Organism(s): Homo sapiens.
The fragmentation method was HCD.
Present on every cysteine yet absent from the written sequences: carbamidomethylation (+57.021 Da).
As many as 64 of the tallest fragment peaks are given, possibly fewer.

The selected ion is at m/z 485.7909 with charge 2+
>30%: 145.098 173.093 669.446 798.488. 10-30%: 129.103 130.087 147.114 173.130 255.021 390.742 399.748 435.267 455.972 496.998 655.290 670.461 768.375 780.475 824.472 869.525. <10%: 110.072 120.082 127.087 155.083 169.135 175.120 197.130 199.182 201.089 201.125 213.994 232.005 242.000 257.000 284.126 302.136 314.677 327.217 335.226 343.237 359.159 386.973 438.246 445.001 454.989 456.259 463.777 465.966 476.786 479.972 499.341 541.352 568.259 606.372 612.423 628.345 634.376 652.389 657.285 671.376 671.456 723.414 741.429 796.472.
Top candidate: TAEGLRPVK (confidence 99%)
PTMs: none
Monoisotopic mass: 969.5607 Da
Mass error: +6.7 ppm
Explained intensity: 70%
Bond coverage: 7 of 8
Protein: DNA damage-binding protein 1 (DDB1, Q16531)
Taxon: Homo sapiens
Residues the ladder does not order: P7-V8
Annotated peaks: y1-H2O at 129.103 | y1-NH3 at 130.087 | a2 at 145.098 | y1 at 147.114 | b2-H2O at 155.083 | int(PV-CO) at 169.135 | b2 at 173.093 | int(PV) at 197.130 | int(AE) at 201.089 | b3-H2O at 284.126 | b3 at 302.136 | b6²⁺ at 314.677 | int(GLR) at 327.217 | y6²⁺ at 335.226 | y3 at 343.237 | b4 at 359.159 | y7-H2O²⁺ at 390.742 | y7²⁺ at 399.748 | y8²⁺ at 435.267 | int(EGLR) at 456.259 | p-H2O²⁺ at 476.786 | y4 at 499.341 | y5 at 612.423 | b6 at 628.345 | y6 at 669.446 | y7-H2O at 780.475 | a8 at 796.472 | y7 at 798.488 | b8 at 824.472 | y8 at 869.525